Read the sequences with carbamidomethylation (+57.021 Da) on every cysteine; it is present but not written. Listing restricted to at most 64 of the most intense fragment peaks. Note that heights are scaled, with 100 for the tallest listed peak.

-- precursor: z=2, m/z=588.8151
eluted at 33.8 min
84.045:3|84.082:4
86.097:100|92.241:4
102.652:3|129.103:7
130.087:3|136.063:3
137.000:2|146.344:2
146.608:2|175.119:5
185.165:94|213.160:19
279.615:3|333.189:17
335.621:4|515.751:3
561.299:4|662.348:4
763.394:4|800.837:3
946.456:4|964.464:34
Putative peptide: VIGSGTTLDSAR
Probability: 99%
PTMs: none | Calculated mass: 1175.6146 Da | Mass error: +0.9 ppm | Matched intensity: 86% | Backbone bonds with an ion: 6 of 11
Annotation: 86.097 (Imm-L/I) | 185.165 (a2) | 964.464 (y10) | 213.160 (b2) | 333.189 (y3) | 175.119 (y1) | 763.394 (y7) | 662.348 (y6) | 561.299 (y5) | 946.456 (y10-H2O)

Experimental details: Recorded for this sample: organism: Bacillus sp. Digestion was done with trypsin.